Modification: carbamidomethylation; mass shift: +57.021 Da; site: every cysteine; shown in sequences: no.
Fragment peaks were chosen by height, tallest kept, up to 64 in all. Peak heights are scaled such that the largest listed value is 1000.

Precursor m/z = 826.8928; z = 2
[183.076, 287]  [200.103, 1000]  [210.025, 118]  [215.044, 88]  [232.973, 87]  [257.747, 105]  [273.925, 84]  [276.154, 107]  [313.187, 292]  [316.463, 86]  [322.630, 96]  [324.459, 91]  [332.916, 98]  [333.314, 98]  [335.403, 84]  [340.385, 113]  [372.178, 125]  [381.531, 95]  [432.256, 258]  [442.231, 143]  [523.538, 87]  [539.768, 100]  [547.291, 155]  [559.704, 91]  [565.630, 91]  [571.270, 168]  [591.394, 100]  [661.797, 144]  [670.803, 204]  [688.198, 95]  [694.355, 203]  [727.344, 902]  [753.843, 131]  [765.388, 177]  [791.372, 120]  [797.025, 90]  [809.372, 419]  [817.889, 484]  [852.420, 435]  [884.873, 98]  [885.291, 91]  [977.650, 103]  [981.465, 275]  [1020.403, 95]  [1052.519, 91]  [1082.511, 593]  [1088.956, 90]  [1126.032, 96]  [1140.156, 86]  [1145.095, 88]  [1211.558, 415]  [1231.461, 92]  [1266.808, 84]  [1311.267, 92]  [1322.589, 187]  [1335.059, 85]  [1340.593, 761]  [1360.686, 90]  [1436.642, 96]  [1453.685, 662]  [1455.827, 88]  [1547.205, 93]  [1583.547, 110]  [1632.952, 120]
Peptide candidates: {"AQIEETESAFDREK": "confident, 99%"}
PTMs: none | Precursor error: +1.3 ppm | Matched intensity: 66% | Bonds covered: 12 of 13 | Organism: Dehalococcoides mccartyi | Residues whose order the peaks leave open: F10-D11
Fragment ions: 183.076 = b2-NH3, 200.103 = b2, 276.154 = y2, 313.187 = b3, 372.178 = internal-IEE, 432.256 = y3, 442.231 = b4, 571.270 = b5, 661.797 = y11-H2O²⁺, 670.803 = y11²⁺, 694.355 = y5, 727.344 = y12²⁺, 753.843 = b13²⁺, 765.388 = y6, 791.372 = y13²⁺, 817.889 = prec-H2O²⁺, 852.420 = y7, 981.465 = y8, 1082.511 = y9, 1211.558 = y10, 1322.589 = y11-H2O, 1340.593 = y11, 1436.642 = y12-NH3, 1453.685 = y12

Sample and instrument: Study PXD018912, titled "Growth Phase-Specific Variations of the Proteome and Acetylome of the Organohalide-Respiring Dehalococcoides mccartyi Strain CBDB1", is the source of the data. Species of origin: Dehalococcoides mccartyi CBDB1. The study examines how the proteome and the lysine acetylome of the organohalide-respiring bacterium Dehalococcoides mccartyi strain CBDB1 change across growth phases when it grows on 1,2,3-trichlorobenzene. Triplicate cultures were harvested in exponential and stationary phase. A second experiment also covered the inoculum and a control culture without electron acceptor, alongside transcript quantification of reductive dehalogenase genes. Sample conditions: strain: CBDB1; material: cells; medium: carbonate-buffered synthetic medium with acetate, hydrogen and 1,2,3-trichlorobenzene. Protease for the digest: trypsin.